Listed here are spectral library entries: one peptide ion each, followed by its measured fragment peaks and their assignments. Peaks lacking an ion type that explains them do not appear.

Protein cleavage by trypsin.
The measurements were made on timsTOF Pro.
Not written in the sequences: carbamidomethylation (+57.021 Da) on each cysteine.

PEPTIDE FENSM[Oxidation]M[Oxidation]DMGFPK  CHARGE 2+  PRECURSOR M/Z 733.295
249.122 22 <a2>
277.116 27 <b2>
391.155 11 <b3>
448.253 37 <y4>
478.190 25 <b4>
494.700 21 <y8(2+)>
538.219 9 <y9(2+)>
563.236 13 <y10-64(2+)>
579.292 50 <y5>
586.232 11 <y10-18(2+)>
595.241 16 <y10(2+)>
724.778 45 <p-17(2+)>
823.344 15 <y7-18>
841.356 56 <y7>
887.287 13 <b7>
924.398 26 <y8-64>
988.394 33 <y8>
1075.424 33 <y9>
1125.467 12 <y10-64>
1126.469 15 <y10-64 isotope>
1172.448 9 <y10-17>
1189.472 95 <y10>
1222.423 13 <b10>
1301.489 18 <b11-18>
1465.577 100 <p>
Assignment confidence: high, 90%
Lower-ranked matches: FENSM[Oxidation]MDM[Oxidation]GFPK - very low, 10%

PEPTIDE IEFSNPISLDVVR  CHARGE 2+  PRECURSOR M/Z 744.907
243.132 4 <b2>
331.138 4 <int. FSN-18>
349.148 3 <int. FSN>
390.203 8 <b3>
488.279 7 <y4>
506.791 5 <y9(2+)>
573.266 11 <b5-18>
574.251 3 <b5-17>
623.837 6 <y11(2+)>
688.398 37 <y6>
801.480 18 <y7>
898.535 100 <y8>
1012.576 7 <y9>
1013.581 8 <y9 isotope>
1099.606 8 <y10>
1100.610 10 <y10 isotope>
1229.641 46 <y11-17>
1246.678 24 <y11>
Assignment confidence: very high, 99%

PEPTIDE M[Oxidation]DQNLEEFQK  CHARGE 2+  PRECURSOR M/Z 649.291
391.129 12 <b3>
405.177 10 <int. EFQ>
405.212 12 <y3-17>
422.235 20 <y3>
486.217 14 <int. NLEE>
488.143 17 <b4-17>
518.262 11 <y8(2+)>
533.270 20 <y4-18>
534.263 21 <y4-17>
551.284 39 <y4>
554.258 11 <b5-64>
617.291 21 <p-64(2+)>
618.253 48 <b5>
640.292 11 <p-18(2+)>
640.792 16 <p-18(2+) isotope>
662.306 26 <y5-18>
680.326 100 <y5>
747.289 13 <b6>
776.375 9 <y6-17>
793.406 69 <y6>
859.318 9 <b7-17>
890.414 32 <y7-17>
907.450 96 <y7>
1018.480 31 <y8-17>
1150.545 16 <y9>
1297.568 23 <p>
Assignment confidence: very high, 99%

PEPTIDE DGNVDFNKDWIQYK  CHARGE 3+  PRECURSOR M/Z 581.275
360.688 17 <y5-17(2+)>
390.213 9 <int. FNK>
420.225 45 <y3-18>
438.231 21 <y3>
476.214 10 <int. NVDF>
539.273 12 <y8-17(2+)>
547.781 11 <y8(2+)>
670.332 15 <y10-17(2+)>
719.865 9 <y11-17(2+)>
728.367 32 <y11(2+)>
737.395 32 <y5>
834.420 10 <y6-18>
835.401 12 <y6-17>
852.430 53 <y6>
980.520 41 <y7>
988.396 16 <b9-17>
1005.437 9 <b9>
1241.634 54 <y9>
1356.660 100 <y10>
Assignment confidence: very high, 99%